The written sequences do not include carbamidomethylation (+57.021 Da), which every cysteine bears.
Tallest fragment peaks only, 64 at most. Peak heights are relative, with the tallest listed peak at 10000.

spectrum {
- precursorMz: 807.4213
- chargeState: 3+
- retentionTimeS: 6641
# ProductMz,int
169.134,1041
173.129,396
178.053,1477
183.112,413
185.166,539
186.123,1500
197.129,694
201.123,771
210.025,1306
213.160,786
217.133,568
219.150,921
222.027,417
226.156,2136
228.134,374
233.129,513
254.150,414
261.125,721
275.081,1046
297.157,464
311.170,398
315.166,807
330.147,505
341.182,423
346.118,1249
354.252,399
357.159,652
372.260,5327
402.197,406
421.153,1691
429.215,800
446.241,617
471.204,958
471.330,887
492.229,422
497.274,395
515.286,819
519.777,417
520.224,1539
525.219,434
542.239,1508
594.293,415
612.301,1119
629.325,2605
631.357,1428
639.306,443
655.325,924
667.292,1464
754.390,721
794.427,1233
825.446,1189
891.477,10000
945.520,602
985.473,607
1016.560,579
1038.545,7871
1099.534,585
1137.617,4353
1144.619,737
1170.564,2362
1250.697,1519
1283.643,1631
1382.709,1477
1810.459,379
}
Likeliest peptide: GKESLNPVCNALVFPYCVPKK - 99%
Mods: only the fixed ones; Theoretical neutral mass: 2419.2392 Da; Explained intensity: 83%; Bonds covered: 15 of 20; Protein: Uncharacterized protein (LtaPh_3663500, A0A640KWH9); Protein positions: 138-158; Taxon: Leishmania tarentolae
Matched peaks: {"372.260": "y3 +PKK", "471.330": "y4 +V", "631.357": "y5 +C", "794.427": "y6 +Y", "891.477": "y7 +P", "446.241": "y7++", "1038.545": "y8 +F", "519.777": "y8++", "1137.617": "y9 +V", "1250.697": "y10 +L", "186.123": "b2 +GK", "315.166": "b3 +E", "402.197": "b4 +S", "515.286": "b5 +L", "629.325": "b6 +N", "825.446": "b8 +PV", "985.473": "b9 +C", "1170.564": "b11 +NA", "1283.643": "b12 +L", "1382.709": "b13 +V", "354.252": "y3-H2O", "297.157": "b3-H2O", "497.274": "b5-H2O", "612.301": "b6-NH3", "169.134": "int. PV-CO", "173.129": "int. SL-CO", "183.112": "int. SL-H2O", "185.166": "int. LV-CO", "197.129": "int. PV", "201.123": "int. SL", "213.160": "int. LV", "226.156": "int. PK", "228.134": "int. LN", "233.129": "int. PY-CO", "261.125": "int. PY", "275.081": "int. CN", "311.170": "int. NPV", "346.118": "int. CNA", "357.159": "int. PVC", "421.153": "int. PYC", "471.204": "int. NPVC", "520.224": "int. PYCV", "542.239": "int. PVCNA", "655.325": "int. PVCNAL"}

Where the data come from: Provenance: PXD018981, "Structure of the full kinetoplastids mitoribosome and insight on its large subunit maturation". The study covers Leishmania tarentolae and Trypanosoma cruzi cruzi. Digestion protease: trypsin. The mass spectrometer used for acquisition was Q Exactive.